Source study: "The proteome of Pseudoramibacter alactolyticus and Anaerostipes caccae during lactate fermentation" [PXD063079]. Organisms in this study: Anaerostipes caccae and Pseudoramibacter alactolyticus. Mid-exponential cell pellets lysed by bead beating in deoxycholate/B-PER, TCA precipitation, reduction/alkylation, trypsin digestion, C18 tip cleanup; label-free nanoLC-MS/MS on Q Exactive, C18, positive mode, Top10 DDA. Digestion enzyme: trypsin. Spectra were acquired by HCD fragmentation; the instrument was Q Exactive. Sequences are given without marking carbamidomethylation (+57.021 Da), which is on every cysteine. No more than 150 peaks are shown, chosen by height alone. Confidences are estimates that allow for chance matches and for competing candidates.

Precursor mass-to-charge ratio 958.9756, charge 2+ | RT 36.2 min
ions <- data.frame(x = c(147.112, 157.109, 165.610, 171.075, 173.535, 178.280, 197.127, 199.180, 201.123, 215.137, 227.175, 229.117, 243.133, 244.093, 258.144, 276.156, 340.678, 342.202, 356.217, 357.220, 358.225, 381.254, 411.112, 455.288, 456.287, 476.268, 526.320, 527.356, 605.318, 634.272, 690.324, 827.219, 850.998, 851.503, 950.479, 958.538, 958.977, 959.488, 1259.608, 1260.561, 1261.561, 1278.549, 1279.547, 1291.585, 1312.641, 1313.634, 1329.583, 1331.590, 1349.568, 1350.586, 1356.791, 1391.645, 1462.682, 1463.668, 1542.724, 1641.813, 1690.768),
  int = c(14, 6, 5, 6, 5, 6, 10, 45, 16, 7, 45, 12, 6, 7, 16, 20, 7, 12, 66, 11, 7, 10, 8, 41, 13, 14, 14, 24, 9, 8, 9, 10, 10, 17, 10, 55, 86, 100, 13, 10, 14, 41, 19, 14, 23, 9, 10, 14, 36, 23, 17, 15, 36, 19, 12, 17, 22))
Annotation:
- 147.112: y1 +K
- 276.156: y2 +E
- 476.268: y4 +TV
- 605.318: y5 +E
- 1278.549: y11
- 1349.568: y12 +A
- 1462.682: y13 +I
- 1690.768: y15 +EV
- 227.175: b2 +LI
- 356.217: b3 +E
- 455.288: b4 +V
- 1312.641: b12
- 1542.724: b14 +ET
- 1641.813: b15 +V
- 258.144: y2-H2O
- 1260.561: y11-H2O
- 1331.590: y12-H2O
- 199.180: a2
- 950.479: parent-NH3(2+)
- 958.977: parent(2+)
- 201.123: internal TV
- 215.137: internal IE-CO
- 229.117: internal EV
- 243.133: internal IE
- 342.202: internal IEV
- 357.220: b3 M+1
- 456.287: b4 M+1
- 1261.561: y11-H2O M+1
- 1279.547: y11 M+1
- 1313.634: b12 M+1
Likeliest peptide: LIEVIAGYNTTDETVEK, carrying a sodium ion in place of a proton (+21.982 Da) at an undetermined site (prob. 0.90)
Protein match: 3-hydroxybutyryl-CoA dehydrogenase (HMP0721_1665, E6MHW0)
Protein positions: 147-163